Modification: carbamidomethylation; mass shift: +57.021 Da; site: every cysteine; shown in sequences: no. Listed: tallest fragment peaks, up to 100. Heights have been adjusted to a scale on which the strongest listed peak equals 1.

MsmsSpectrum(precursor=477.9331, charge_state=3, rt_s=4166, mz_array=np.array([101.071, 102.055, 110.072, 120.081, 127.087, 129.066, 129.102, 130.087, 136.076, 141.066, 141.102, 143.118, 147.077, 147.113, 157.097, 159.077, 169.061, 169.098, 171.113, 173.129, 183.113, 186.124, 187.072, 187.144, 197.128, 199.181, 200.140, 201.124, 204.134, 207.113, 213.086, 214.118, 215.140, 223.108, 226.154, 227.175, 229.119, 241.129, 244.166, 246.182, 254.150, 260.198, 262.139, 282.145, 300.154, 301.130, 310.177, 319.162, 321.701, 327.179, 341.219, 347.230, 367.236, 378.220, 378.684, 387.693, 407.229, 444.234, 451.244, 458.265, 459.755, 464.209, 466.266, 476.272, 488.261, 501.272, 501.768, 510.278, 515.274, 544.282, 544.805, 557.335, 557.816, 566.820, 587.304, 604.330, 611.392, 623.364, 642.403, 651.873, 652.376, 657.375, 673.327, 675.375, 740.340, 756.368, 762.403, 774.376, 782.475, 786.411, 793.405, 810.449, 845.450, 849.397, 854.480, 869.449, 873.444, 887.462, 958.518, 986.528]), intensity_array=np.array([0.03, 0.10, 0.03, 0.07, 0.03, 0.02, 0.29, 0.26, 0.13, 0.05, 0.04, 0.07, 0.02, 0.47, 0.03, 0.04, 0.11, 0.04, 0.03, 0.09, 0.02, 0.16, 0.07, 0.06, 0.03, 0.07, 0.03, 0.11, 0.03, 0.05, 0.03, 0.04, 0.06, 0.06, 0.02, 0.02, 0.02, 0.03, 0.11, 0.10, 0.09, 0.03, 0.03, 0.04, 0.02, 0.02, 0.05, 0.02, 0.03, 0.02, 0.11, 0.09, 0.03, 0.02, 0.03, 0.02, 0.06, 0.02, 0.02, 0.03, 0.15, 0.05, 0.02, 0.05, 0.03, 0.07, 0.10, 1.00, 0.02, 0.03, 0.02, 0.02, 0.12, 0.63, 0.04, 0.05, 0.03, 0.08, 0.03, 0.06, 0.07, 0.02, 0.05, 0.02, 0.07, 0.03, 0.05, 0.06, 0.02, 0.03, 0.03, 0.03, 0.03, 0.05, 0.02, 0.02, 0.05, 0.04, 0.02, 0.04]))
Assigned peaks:
147.113 → y1 +K
246.182 → y2 +V
347.230 → y3 +T
476.272 → y4 +E
604.330 → y5 +Q
675.375 → y6 +A
762.403 → y7 +S
459.755 → y8^2+ +R
510.278 → y9^2+ +T
566.820 → y10^2+ +L
623.364 → y11^2+ +L
651.873 → y12^2+ +G
187.072 → b2 +EG
300.154 → b3 +L
129.102 → y1-H2O
130.087 → y1-NH3
458.265 → y4-H2O
587.304 → y5-NH3
451.244 → y8-NH3^2+
501.272 → y9-H2O^2+
501.768 → y9-NH3^2+
557.816 → y10-H2O^2+
169.061 → b2-H2O
282.145 → b3-H2O
652.376 → b6-H2O
810.449 → b8-H2O
102.055 → a1
159.077 → a2
143.118 → int GL-CO
171.113 → int GL
173.129 → int TV-CO
183.113 → int TV-H2O
187.144 → int LT-CO
197.128 → int LT-H2O
199.181 → int LL-CO
201.124 → int TV
215.140 → int LT
227.175 → int LL
101.071 → imm. Q
Interpretation: EGLLTRSAQETVK
Estimated confidence: almost certain
Molecular formula: C60H106N18O22
Calculated mass: 1430.7729 Da
Intensity explained: 66%
Order taken from the database: none

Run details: Organism of origin: Homo sapiens. Sample details: material: colorectal tissue, microdissected cells (FFPE); clinical group: adenoma. Peptides were generated by digestion with trypsin. Ions fragmented via HCD.